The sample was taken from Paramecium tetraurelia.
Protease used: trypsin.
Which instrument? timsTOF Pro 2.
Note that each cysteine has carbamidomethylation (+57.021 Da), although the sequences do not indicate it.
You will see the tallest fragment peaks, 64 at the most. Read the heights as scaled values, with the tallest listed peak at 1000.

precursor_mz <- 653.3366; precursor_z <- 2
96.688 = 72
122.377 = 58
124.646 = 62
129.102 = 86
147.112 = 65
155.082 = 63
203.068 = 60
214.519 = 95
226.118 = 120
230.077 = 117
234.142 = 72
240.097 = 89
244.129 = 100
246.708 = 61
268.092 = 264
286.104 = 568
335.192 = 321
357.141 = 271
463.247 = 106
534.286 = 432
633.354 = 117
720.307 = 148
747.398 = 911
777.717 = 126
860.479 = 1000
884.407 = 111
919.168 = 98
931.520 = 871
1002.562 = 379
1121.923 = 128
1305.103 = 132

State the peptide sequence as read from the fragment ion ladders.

The uncharged mass of the precursor at m/z 653.3366 (2+) is 1304.659 Da.

Reading from the C-terminal end, the y series starts at water plus a proton (19.018):
y1 147.112: +128.094 = K
y2 234.142: +87.030 = S
y3 335.192: +101.050 = T
y4 463.247: +128.055 = Q
y5 534.286: +71.039 = A
y6 633.354: +99.068 = V
y7 747.398: +114.044 = N
y8 860.479: +113.081 = L/I
y9 931.520: +71.041 = A
y10 1002.562: +71.042 = A
Gap between the last y ion and the whole peptide (MH+): 303.10 = an unassigned stretch

So far the sequence reads [303.10]AALNVAQTSK, with masses in place of the unread parts. Read L as L or I.

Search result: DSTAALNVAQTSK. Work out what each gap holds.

303.10 Da is DST, whose residues add up to 303.107.
The peptide's calculated mass is 1304.657 Da.

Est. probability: 99%
Fragment assignments: 129.102 -> y1-18; 147.112 -> y1; 203.068 -> b2; 226.118 -> internal-TAA-18; 234.142 -> y2; 244.129 -> internal-TAA; 286.104 -> b3-18; 335.192 -> y3; 357.141 -> b4-18; 463.247 -> y4; 534.286 -> y5; 633.354 -> y6; 747.398 -> y7; 860.479 -> y8; 931.520 -> y9; 1002.562 -> y10